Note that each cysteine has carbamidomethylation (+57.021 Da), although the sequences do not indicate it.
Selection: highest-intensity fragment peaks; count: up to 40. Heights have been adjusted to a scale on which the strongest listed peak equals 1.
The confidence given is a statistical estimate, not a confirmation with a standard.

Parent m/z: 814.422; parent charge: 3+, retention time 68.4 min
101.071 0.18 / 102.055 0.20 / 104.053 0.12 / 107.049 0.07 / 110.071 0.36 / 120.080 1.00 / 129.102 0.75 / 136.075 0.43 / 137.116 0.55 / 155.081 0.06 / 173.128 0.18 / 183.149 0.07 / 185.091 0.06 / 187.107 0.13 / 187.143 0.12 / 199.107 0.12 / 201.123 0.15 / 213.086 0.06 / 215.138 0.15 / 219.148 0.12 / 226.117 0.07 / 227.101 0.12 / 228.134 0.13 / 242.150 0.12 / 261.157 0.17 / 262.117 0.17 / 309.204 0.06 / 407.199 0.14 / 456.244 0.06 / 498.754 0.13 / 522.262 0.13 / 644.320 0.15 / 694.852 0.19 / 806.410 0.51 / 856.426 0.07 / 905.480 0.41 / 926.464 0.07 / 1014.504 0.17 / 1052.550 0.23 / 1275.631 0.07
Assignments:
261.16: y2
522.26: y4
806.41: y7
905.48: y8
1052.55: y9
644.32: b6
1014.50: b10
1275.63: b12
694.85: b13^2+
129.10: y1-18
199.11: b4-17^2+
498.75: b10-18^2+
227.10: internal EP
228.13: internal NL
262.12: internal FN
102.06: immonium E
120.08: immonium F
Peptide candidates: {"KVEGTEPTTAFNLFVGNLNFNK at M+1": "90%"}
PTMs: none
Chemical formula: C111H170N28O34
Intensity explained: 58%
Backbone bonds with an ion: 8 of 21
Source protein: Nucleolin (NCL, P19338)
Location: 297-318
Order not shown by the fragments: K1-E6, P7-A10, F11-N12, G16-L18, N19-F20, N21-K22

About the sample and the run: The biological source of the sample is Homo sapiens. Frag. method: HCD.